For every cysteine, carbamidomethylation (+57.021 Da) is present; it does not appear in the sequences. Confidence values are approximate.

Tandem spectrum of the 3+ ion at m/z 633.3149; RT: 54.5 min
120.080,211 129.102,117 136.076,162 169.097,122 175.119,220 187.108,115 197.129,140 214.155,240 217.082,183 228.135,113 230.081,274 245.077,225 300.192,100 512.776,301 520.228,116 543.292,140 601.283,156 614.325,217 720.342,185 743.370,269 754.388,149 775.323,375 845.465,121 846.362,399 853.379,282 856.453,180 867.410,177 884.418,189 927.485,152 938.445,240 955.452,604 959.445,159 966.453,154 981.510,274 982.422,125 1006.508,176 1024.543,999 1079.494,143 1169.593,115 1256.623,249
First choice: DEAGVAVSSTGAVEEHIAR (prob. 0.90)
Precursor mass error: +2.7 ppm; Share of listed intensity explained: 16%; From protein: AP2 domain transcription factor AP2VIII-4 (AP2VIII4, S8F1W8); Measured neutral mass: 1896.923 Da
Ions assigned:
y1+ 175.119
a2+ 217.082
b2+ 245.077
y6+ 754.388
y9+ 981.510
y11+ 1169.593
y12+ 1256.623

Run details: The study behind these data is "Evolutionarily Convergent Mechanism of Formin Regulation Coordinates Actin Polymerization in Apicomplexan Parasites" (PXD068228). Sample species: Toxoplasma gondii ME49. Recorded for this sample: strain: ME49; extract: in-gel tryptic digest. The protease used was trypsin. Mass spectrometer used: Orbitrap Eclipse.